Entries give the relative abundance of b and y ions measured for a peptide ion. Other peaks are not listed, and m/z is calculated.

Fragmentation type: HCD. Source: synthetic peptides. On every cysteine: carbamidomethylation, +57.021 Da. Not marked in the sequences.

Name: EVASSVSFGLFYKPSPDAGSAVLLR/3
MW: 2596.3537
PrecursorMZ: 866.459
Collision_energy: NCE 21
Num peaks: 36
229.118 18 b(2)
300.155 7 b(3)
387.187 5 b(4)
401.287 1 y(3)
474.219 3 b(5)
499.785 12 y(10)(2+)
571.393 1 y(5)
573.288 7 b(6)
591.828 20 y(12)(2+)
655.875 22 y(13)(2+)
660.320 3 b(7)
708.364 2 b(13)(2+)
715.446 4 y(7)
737.407 20 y(14)(2+)
786.483 3 y(8)
800.406 1 b(15)(2+)
807.388 2 b(8)
810.941 36 y(15)(2+)
864.410 2 b(9)
867.483 11 y(16)(2+)
895.994 54 y(17)(2+)
906.446 1 b(17)(2+)
969.528 31 y(18)(2+)
977.494 3 b(10)
998.563 9 y(10)
1013.044 100 y(19)(2+)
1062.578 25 y(20)(2+)
1085.595 2 y(11)
1106.094 27 y(21)(2+)
1124.562 2 b(11)
1149.610 31 y(22)(2+)
1182.648 24 y(12)
1185.129 42 y(23)(2+)
1287.626 3 b(12)
1310.743 1 y(13)
1415.721 1 b(13)

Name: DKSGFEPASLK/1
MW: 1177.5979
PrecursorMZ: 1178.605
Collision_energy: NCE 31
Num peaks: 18
147.113 2 y(1)
244.129 4 b(2)
260.197 2 y(2)
331.161 2 b(3)
347.229 5 y(3)
418.266 2 y(4)
515.319 100 y(5)
535.251 3 b(5)
644.361 9 y(6)
664.294 18 b(6)
761.346 4 b(7)
791.430 4 y(7)
832.384 11 b(8)
848.451 11 y(8)
919.416 9 b(9)
935.483 14 y(9)
1032.500 15 b(10)
1063.578 12 y(10)

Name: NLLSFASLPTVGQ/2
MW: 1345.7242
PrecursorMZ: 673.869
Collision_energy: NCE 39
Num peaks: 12
147.076 68 y(1)
204.098 100 y(2)
228.134 62 b(2)
303.166 25 y(3)
341.218 47 b(3)
404.214 5 y(4)
428.250 11 b(4)
501.267 55 y(5)
575.319 5 b(5)
614.351 4 y(6)
646.356 4 b(6)
733.388 4 b(7)

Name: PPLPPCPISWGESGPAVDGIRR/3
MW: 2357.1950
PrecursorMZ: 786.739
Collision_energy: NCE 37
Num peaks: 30
175.119 75 y(1)
195.113 40 b(2)
251.166 100 y(4)(2+)
308.197 37 b(3)
308.680 6 y(5)(2+)
331.220 3 y(2)
358.214 4 y(6)(2+)
405.250 28 b(4)
442.259 12 y(8)(2+)
470.770 9 y(9)(2+)
501.326 82 y(4)
514.286 17 y(10)(2+)
607.318 15 y(12)(2+)
616.353 9 y(5)
662.333 24 b(6)
700.357 12 y(13)(2+)
715.421 4 y(6)
743.873 24 y(14)(2+)
786.458 14 y(7)
800.416 10 y(15)(2+)
848.942 88 y(16)(2+)
872.470 13 b(8)
928.957 27 y(17)(2+)
959.502 11 b(9)
977.484 67 y(18)(2+)
1026.010 84 y(19)(2+)
1027.564 7 y(10)
1082.552 14 y(20)(2+)
1131.078 16 y(21)(2+)
1331.645 4 b(12)